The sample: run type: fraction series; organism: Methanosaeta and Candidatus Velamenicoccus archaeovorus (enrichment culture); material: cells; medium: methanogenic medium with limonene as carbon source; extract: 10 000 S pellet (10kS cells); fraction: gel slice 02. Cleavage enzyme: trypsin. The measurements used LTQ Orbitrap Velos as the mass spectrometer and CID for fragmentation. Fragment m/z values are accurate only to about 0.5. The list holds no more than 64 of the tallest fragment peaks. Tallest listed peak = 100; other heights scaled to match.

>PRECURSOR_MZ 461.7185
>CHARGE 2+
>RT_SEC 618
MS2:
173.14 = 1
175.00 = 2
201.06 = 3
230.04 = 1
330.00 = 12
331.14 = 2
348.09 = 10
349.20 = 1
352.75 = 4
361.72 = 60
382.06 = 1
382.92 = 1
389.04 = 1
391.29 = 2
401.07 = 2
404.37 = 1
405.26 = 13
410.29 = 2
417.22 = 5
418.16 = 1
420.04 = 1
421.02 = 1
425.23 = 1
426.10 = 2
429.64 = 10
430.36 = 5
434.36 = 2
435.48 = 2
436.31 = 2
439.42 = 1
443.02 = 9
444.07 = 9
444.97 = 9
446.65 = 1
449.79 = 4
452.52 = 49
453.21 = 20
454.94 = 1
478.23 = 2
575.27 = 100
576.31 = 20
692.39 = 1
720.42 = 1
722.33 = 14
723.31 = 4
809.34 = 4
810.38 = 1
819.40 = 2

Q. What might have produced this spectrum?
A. LSM(+15.99)PSSER, probability 99%

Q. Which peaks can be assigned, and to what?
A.
201.06  b2
330.00  b3-H2O
348.09  b3
352.75  y6-H2O(2+)
361.72  y6(2+)
391.29  y3
405.26  y7(2+)
417.22  a4
444.97  b4
452.52  p-H2O(2+)
575.27  y5
576.31  y5 isotope
722.33  y6
723.31  y6 isotope
809.34  y7
810.38  y7 isotope

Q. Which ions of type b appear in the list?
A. b2, b3 and b4.

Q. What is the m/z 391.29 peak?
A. m/z 391.29 corresponds to y3, i.e. the last 3 residues (SER), charge 1+.

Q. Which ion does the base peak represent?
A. m/z 575.27 corresponds to y5, i.e. the last 5 residues (PSSER), charge 1+.

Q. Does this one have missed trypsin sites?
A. There are none.